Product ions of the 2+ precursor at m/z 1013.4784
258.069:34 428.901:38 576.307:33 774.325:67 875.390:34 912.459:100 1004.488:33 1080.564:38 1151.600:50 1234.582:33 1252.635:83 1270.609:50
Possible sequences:
1. [Carbamidomethyl]-LNDLENRPAATPGSEEQQ	25%
Measured neutral mass: 2024.942 Da
Interpreted peaks: 576.31 (b10^2), 774.33 (y7), 875.39 (y8), 912.46 (b7), 1004.49 (p-H2O^2), 1080.56 (b9), 1151.60 (b10), 1252.64 (b11), 1270.61 (y12)

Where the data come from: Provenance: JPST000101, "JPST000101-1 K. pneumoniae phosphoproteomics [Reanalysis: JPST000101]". The material is from Klebsiella pneumoniae. Recorded for this sample: extract: phosphopeptide enrichment. Digestion enzyme: trypsin. Measurements were performed with TripleTOF 5600 as the instrument.